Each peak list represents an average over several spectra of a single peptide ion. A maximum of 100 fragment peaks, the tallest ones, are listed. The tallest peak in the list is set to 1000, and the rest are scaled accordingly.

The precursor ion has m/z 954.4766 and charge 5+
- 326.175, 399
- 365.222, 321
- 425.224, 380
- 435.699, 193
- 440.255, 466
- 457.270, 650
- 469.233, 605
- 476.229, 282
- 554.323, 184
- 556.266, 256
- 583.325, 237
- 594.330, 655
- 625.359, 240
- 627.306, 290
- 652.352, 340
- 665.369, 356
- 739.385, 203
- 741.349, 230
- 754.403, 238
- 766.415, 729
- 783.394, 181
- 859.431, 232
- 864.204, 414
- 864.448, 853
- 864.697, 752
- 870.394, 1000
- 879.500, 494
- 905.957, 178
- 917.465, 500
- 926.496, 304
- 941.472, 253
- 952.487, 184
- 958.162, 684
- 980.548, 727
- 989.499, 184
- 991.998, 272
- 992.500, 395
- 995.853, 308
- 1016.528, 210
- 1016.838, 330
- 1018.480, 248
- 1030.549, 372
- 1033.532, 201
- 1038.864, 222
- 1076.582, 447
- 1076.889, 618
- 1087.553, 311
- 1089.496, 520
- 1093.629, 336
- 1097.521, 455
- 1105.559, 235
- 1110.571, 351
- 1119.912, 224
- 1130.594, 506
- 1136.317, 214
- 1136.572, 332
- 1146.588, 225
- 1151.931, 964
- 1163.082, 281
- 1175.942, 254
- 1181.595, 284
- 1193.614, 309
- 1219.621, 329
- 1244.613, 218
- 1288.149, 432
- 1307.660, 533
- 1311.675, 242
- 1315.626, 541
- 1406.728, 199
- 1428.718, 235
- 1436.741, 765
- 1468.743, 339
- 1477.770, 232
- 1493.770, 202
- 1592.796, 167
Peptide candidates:
  NLPPMVMANEFAPELELPTVHIDNLTAAFDAVNYLYEQGHKR, probability 0.99
Modifications: none; Formula: C215H327N55O64S2; Intensity explained: 40%; Organism: Escherichia coli
Assignments: 425.22: internal PPMV; 469.23: internal PELE; 556.27: internal PPMVM; 625.36: y(5)+; 627.31: internal PPMVMA; 652.35: b(6)+; 739.39: y(12)++; 754.40: y(6)+; 783.39: b(7)+; 905.96: y(15)++; 917.47: y(7)+; 941.47: y(16)++; 958.16: y(25)+++; 992.00: y(17)++; 992.50: y(17)++ 13C; 995.85: y(26)+++; 1030.55: y(8)+; 1038.86: y(27)+++; 1097.52: b(10)+; 1105.56: y(19)++; 1151.93: y(30)+++; 1163.08: y(20)++; 1193.61: y(9)+; 1219.62: y(21)++; 1288.15: y(22)++; 1307.66: y(10)+; 1315.63: b(12)+; 1406.73: y(11)+; 1436.74: y(25)++; 1477.77: y(12)+; 1592.80: y(13)+

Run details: Organism: Escherichia coli. Dissociation method: HCD.